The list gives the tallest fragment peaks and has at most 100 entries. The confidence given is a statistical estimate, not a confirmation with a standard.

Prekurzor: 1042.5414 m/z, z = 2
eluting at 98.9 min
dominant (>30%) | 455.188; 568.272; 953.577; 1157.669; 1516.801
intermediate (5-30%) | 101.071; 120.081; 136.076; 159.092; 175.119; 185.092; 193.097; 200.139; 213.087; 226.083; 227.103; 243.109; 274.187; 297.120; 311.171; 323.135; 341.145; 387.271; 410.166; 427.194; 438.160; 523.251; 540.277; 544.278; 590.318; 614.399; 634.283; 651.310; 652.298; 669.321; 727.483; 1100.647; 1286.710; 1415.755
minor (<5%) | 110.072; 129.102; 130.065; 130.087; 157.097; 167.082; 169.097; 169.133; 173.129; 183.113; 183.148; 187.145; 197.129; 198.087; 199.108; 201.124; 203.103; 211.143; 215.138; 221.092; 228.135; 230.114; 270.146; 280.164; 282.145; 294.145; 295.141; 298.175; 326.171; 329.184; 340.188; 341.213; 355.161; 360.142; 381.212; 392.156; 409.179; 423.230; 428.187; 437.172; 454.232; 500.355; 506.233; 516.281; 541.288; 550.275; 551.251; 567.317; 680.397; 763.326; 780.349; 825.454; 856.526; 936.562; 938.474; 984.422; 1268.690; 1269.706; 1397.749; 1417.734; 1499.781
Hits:
* [Gln->pyro-Glu]-QTQNITEEGFPEINLLVR [firm, 99%]
Modifications: cyclisation to pyroglutamate on the N-terminus
Calculated mass: 2083.0586 Da
Error: +4.6 ppm
Share of listed intensity explained: 75%
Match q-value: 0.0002
Annotation:
- 101.071: immonium Q
- 120.081: immonium F
- 175.119: y1
- 185.092: a2
- 187.145: internal IT-CO
- 197.129: internal IT-H2O
- 199.108: internal PE-CO
- 200.139: internal NI-CO
- 213.087: b2
- 215.138: internal IT
- 227.103: internal PE
- 228.135: internal NI
- 230.114: internal TQ
- 243.109: internal QN
- 274.187: y2
- 311.171: internal NIT-H2O
- 323.135: b3-H2O
- 329.184: internal NIT
- 340.188: internal PEI
- 341.145: b3
- 360.142: internal TEE
- 387.271: y3
- 427.194: a4
- 438.160: b4-NH3
- 454.232: internal PEIN
- 455.188: b4
- 500.355: y4
- 540.277: a5
- 551.251: b5-NH3
- 567.317: internal PEINL
- 568.272: b5
- 614.399: y5
- 651.310: b6-H2O
- 652.298: b6-NH3
- 669.321: b6
- 680.397: internal PEINLL
- 727.483: y6
- 780.349: b7-H2O
- 856.526: y7
- 953.577: y8
- 984.422: b9
- 1100.647: y9
- 1157.669: y10
- 1268.690: y11-H2O
- 1286.710: y11
- 1397.749: y12-H2O
- 1415.755: y12
- 1499.781: y13-NH3
- 1516.801: y13

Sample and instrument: Taxonomy: Drosophila melanogaster. The sample was digested using trypsin. Acquired on Q Exactive with HCD.